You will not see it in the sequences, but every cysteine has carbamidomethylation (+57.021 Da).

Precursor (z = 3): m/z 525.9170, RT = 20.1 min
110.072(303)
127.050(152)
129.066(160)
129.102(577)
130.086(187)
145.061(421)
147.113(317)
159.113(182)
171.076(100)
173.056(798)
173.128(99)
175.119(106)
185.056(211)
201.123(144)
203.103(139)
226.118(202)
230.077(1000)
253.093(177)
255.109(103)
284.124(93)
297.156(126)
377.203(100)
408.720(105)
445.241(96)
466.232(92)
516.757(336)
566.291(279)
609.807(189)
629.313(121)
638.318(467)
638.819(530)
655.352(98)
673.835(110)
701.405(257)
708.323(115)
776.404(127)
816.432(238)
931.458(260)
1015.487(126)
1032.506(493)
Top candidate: DGGAGSVTDDGNRNLK [99%]
Molecular formula: C61H102N22O27 | Calculated monoisotopic mass: 1574.7285 Da | Explained intensity: 75% | Backbone bonds with an ion: 10 of 15 | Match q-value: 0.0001 | Protein's organism: Sparus aurata | Measured neutral mass: 1574.729 Da | Residues whose order the peaks leave open: D1-G2, G11-L15
Assignments: 147.113 y1; 701.405 y6; 816.432 y7; 408.720 y7++; 931.458 y8; 466.232 y8++; 1032.506 y9; 516.757 y9++; 566.291 y10++; 609.807 y11++; 638.318 y12++; 673.835 y13++; 173.056 b2; 230.077 b3; 129.102 y1-H2O; 130.086 y1-NH3; 1015.487 y9-NH3; 629.313 y12-H2O++; 145.061 a2; 129.066 internal-GA; 173.128 internal-VT-CO; 201.123 internal-VT; 638.819 y12++ 13C

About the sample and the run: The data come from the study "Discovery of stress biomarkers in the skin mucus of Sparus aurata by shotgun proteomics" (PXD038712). Sample source (organism): Sparus aurata. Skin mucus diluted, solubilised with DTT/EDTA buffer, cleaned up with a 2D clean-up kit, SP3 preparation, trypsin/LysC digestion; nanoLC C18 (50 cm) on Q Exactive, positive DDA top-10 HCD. Digestion: trypsin. Instrument used: Q Exactive.